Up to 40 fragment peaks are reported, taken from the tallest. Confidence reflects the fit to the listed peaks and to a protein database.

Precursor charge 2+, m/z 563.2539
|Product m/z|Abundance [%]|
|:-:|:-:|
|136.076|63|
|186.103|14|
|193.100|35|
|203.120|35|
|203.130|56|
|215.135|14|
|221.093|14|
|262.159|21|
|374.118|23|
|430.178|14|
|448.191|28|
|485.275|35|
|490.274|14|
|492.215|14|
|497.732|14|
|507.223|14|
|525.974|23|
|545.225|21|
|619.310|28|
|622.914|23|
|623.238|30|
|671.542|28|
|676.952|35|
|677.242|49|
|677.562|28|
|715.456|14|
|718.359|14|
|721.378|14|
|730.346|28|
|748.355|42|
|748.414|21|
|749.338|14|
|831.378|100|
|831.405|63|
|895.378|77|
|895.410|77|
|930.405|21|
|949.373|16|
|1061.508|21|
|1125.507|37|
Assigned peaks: y2 (262.159), y4 (490.274), y5 (619.310), y6 (748.355), y7 (895.378), y7++ (448.191), y8++ (497.732), y6-H2O (730.346), a2 (203.120), precursor (1125.507), internal EED (374.118)
Putative peptide: MVM(+15.99)EEDLSR
Confidence in the match: 99%
Mods: oxidation on M3 | Molecular formula: C44H76N12O18S2 | Intensity explained: 28% | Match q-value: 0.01 | Residues whose order the peaks leave open: D6-L7, S8-R9

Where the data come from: Species listed for the study: Arabidopsis thaliana and Zea mays. The digest was prepared with trypsin. Acquisition was done on TripleTOF 5600.